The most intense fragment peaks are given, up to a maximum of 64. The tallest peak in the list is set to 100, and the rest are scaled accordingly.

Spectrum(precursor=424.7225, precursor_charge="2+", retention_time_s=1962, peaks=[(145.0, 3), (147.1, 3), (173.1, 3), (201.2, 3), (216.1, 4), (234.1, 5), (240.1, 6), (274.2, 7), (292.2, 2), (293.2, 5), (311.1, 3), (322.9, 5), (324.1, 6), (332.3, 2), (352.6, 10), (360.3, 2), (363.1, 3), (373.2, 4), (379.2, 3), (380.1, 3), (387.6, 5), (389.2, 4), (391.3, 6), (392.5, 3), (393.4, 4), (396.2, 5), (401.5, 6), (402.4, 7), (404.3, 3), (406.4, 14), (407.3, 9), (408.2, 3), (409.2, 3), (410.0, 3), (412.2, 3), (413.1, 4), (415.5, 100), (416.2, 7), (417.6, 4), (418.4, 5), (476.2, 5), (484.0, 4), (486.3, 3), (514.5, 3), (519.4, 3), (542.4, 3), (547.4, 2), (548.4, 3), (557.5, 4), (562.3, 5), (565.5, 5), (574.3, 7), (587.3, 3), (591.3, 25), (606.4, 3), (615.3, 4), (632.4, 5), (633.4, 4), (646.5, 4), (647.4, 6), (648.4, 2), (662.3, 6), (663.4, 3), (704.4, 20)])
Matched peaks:
y1 +K 147.1
y2 +S 234.1
y3 +E 363.1
y4 +L 476.2
y5 +D 591.3
y6 +L 704.4
y6 2+ 352.6
b2 +GS 145.0
b4 +LD 373.2
b5 +L 486.3
b6 +E 615.3
b3-H2O 240.1
precursor-H2O 2+ 415.5
Putative peptide: GSLDLESK
Confidence in the match: 0.99
Modifications: none | Elemental formula: C35H61N9O15 | Calculated mass: 847.4287 Da | Mass error: +2.0 ppm | Explained intensity: 47% | Cleavages seen: 6 of 7 | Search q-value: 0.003 | Protein's organism: Bacillus subtilis

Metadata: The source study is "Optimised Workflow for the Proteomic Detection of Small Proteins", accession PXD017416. Sample organism: Bacillus subtilis subsp. subtilis str. 168. Conditions of this sample: strain: 168 trp+; material: cells; extract: trypsin digest; method: LTQ Orbitrap Elite, CID. enzyme=trypsin. The fragmentation method was CID. Fragment masses are of low resolution, good to about 0.5 m/z.